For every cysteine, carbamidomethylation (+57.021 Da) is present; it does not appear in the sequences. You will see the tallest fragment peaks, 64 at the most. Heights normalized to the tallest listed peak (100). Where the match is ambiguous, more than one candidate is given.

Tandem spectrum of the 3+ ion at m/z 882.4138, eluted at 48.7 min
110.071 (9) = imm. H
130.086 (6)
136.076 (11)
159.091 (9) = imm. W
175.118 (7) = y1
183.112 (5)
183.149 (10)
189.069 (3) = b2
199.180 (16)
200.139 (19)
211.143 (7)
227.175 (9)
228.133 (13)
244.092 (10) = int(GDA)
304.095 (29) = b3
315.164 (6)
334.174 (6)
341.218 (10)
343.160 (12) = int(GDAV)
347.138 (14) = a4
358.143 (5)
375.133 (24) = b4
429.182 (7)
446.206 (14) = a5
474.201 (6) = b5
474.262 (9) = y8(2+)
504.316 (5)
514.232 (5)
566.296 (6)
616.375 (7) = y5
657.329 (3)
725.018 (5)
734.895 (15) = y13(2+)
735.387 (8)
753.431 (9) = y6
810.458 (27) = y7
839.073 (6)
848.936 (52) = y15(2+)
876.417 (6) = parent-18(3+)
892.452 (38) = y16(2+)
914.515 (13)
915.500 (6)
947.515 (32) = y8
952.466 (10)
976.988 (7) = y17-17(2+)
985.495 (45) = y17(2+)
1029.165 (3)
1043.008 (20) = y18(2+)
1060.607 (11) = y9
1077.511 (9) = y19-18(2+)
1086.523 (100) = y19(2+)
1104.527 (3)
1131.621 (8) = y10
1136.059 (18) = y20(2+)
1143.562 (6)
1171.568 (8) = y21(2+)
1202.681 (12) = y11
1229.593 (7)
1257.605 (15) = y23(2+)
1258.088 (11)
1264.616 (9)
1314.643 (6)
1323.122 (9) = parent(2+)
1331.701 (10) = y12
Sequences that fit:
1. MGDAVSDWSPMHEAAIHGHQLSLR (confidence 0.99)
PTMs: none | Monoisotopic mass: 2644.2275 Da | Mass error: -3.0 ppm | Explained intensity: 71% | Neutral mass: 2644.220 Da | Order not shown by the fragments: P10-M11, Q20-L23

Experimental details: In terms of species, the sample is from Homo sapiens. The fragments were produced by HCD.